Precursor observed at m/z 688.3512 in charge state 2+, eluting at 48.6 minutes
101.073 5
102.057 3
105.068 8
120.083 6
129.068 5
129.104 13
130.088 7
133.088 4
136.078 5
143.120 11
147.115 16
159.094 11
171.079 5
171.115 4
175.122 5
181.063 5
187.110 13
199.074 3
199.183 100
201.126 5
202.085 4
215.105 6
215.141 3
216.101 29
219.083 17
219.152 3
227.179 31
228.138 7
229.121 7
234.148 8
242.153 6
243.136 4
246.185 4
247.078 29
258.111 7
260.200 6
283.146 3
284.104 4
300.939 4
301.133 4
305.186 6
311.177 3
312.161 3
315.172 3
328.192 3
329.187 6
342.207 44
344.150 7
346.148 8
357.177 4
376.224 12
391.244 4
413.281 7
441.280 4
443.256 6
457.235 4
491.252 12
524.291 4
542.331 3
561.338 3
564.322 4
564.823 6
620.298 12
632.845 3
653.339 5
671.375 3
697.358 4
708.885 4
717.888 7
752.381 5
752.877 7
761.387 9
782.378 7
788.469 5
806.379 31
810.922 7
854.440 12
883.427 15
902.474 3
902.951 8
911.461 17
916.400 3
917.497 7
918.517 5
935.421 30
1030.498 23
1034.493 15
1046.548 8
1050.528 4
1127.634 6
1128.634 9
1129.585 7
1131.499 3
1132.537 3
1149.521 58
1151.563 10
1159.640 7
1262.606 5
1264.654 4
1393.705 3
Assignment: LIDVEWEDAASK
Reliability: 0.99
Mods: none | Calculated monoisotopic mass: 1374.6667 Da | Error: +15.4 ppm | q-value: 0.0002 | Neutral mass: 1374.688 Da | Order not shown by the fragments: none
Fragment ions: {"102.057": "imm. E", "129.104": "y1-H2O", "130.088": "y1-NH3", "147.115": "y1", "159.094": "imm. W", "187.110": "int. DV-CO", "199.183": "a2", "201.126": "int. ID-CO", "215.105": "int. DV", "227.179": "b2", "229.121": "int. ID", "234.148": "y2", "258.111": "int. DAA", "305.186": "y3", "328.192": "int. IDV", "342.207": "b3", "344.150": "int. DVE", "376.224": "y4", "413.281": "a4", "441.280": "b4", "457.235": "int. IDVE", "491.252": "y5", "620.298": "y6", "806.379": "y7", "935.421": "y8", "1034.493": "y9", "1149.521": "y10", "1262.606": "y11"}
Another precursor seems to contribute: AGINSVQELTDKSEAEMIK (3+), giving b2 129.068, b3 242.153, y2 260.200, y3 391.244, y9 1050.528, y11 1264.654, y12 1393.705

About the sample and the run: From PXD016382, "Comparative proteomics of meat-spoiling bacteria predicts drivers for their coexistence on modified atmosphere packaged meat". Experimental condition: material: bacterial cells; medium: meat simulation medium; time: exponential growth phase. The protease used was trypsin. MS2 spectra: HCD, acquired on Q Exactive HF-X.